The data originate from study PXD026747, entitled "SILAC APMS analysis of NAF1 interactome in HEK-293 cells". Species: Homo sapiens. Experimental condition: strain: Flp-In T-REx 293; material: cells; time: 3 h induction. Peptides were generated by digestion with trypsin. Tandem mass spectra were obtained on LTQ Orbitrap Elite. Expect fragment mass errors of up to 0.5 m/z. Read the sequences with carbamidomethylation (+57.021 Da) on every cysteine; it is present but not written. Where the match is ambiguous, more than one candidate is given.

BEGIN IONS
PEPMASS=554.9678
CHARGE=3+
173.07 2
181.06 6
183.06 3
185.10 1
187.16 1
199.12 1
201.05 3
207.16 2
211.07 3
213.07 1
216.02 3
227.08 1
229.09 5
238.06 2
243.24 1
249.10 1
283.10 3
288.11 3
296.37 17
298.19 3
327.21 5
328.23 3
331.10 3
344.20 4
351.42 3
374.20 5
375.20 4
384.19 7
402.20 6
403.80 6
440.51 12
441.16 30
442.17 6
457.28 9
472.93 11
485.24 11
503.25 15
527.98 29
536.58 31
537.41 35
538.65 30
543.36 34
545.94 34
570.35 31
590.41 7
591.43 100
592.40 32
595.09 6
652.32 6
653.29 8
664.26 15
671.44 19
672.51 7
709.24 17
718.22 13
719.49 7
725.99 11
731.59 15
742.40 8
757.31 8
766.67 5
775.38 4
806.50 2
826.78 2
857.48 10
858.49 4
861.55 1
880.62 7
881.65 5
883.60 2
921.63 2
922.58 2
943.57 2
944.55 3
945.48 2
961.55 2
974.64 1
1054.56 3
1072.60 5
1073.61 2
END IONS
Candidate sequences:
1. LDLDLTADSQPPVFK(+4.03): confident
PTMs: a SILAC label on K15
Formula: C75H115[2H]4N17O25
Monoisotopic mass: 1661.8814 Da
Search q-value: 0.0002
From protein: Transcription intermediary factor 1-beta (TRIM28, Q13263)
Protein's organism: Homo sapiens
Observed mass: 1661.882 Da
Ion assignments:
298.19: y2+
591.43: y5+
296.37: y5++
719.49: y6+
806.50: y7+
403.80: y7++
921.63: y8+
718.22: y13++
775.38: y14++
229.09: b2+
457.28: b4+
570.35: b5+
671.44: b6+
742.40: b7+
857.48: b8+
944.55: b9+
472.93: b9++
1072.60: b10+
536.58: b10++
653.29: b6-H2O+
1054.56: b10-H2O+
527.98: b10-H2O++
592.40: y5+ M+1
672.51: b6+ M+1
858.49: b8+ M+1
945.48: b9+ M+1
1073.61: b10+ M+1